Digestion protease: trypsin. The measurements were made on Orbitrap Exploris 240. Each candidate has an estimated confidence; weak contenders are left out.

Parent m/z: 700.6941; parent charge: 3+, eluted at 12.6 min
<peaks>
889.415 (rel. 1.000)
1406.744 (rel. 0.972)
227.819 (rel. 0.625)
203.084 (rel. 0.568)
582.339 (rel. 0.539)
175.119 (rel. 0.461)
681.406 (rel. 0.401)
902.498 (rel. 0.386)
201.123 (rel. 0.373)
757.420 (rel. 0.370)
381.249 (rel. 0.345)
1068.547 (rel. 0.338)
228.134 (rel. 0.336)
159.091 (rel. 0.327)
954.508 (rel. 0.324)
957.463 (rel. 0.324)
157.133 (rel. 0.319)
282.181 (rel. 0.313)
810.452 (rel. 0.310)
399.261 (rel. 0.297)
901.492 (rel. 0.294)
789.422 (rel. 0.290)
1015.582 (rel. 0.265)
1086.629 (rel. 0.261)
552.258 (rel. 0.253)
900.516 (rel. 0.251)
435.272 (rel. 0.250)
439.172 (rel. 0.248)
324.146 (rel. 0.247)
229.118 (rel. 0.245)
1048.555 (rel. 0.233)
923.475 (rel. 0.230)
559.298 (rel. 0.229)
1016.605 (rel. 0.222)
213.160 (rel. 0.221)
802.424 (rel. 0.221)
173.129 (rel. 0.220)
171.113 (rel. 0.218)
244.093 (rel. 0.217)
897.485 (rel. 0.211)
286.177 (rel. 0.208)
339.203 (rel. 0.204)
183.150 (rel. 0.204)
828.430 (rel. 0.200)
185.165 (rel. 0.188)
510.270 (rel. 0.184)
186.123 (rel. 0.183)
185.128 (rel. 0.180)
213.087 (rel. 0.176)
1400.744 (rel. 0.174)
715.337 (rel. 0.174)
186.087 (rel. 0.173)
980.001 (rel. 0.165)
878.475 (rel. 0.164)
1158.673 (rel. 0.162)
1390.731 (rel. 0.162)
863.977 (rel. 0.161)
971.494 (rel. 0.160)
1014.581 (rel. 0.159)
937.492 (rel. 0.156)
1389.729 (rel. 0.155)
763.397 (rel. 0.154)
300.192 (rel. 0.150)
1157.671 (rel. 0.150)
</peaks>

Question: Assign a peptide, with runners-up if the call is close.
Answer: AALDWHPLQNGSEVFFLR - confident, 99%

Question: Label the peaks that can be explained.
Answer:
immonium W 159.091
y1 175.119
internal PLQ 339.203
y3 435.272
internal DWH 439.172
internal PLQNG 510.270
internal LDWH 552.258
y4 582.339
y5 681.406
y13-H2O++ 763.397
y6 810.452
y7 897.485
y8 954.508
y9 1068.547
y12-NH3 1389.729
y12-NH3 isotope 1390.731
y12 1406.744

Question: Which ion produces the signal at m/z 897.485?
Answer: The signal at m/z 897.485 corresponds to y7, namely the last 7 residues (SEVFFLR), charge 1+.

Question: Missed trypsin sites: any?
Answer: Zero missed sites.

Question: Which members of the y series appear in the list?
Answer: y1, y3, y4, y5, y6, y7, y8, y9 and y12.

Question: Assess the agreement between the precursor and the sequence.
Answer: The deviation from the calculated m/z of 700.6936 is +0.8 ppm.